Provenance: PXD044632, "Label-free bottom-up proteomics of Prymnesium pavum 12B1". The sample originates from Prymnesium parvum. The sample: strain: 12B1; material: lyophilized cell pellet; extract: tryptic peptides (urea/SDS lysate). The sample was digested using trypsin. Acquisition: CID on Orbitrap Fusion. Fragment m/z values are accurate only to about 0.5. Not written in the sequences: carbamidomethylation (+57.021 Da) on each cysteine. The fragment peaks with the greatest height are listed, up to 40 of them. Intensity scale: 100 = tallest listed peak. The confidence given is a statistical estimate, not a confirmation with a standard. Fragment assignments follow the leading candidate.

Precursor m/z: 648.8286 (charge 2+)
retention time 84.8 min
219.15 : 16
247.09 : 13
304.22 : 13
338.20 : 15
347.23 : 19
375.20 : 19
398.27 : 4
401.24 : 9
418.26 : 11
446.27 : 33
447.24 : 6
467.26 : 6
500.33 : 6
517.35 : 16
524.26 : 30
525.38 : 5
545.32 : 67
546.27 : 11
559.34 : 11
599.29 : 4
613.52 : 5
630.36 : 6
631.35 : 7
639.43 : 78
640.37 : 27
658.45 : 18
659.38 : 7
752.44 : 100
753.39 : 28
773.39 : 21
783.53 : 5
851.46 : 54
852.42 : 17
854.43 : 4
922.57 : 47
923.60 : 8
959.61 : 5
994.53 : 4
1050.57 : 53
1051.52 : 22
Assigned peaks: 338.20 -> y2 +YR | 467.26 -> y3 +E | 524.26 -> y4 +G | 639.43 -> y5 +D | 752.44 -> y6 +L | 851.46 -> y7 +V | 922.57 -> y8 +A | 1050.57 -> y10 +GA | 599.29 -> y11++ +F | 247.09 -> b2 +VF | 304.22 -> b3 +G | 375.20 -> b4 +A | 446.27 -> b5 +A | 545.32 -> b6 +V | 658.45 -> b7 +L | 773.39 -> b8 +D | 959.61 -> b10 +GE | 219.15 -> a2 | 347.23 -> a4 | 418.26 -> a5 | 630.36 -> a7 | 447.24 -> b5 13C | 525.38 -> y4 13C | 546.27 -> b6 13C | 659.38 -> b7 13C | 753.39 -> y6 13C | 852.42 -> y7 13C | 923.60 -> y8 13C | 1051.52 -> y10 13C
Best candidate: VFGAAVLDGEYR
P(correct): 0.99
PTMs: none | Theoretical neutral mass: 1295.6510 Da | Error: -6.4 ppm | Share of listed intensity explained: 88% | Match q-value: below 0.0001 | Order taken from the database: Y11-R12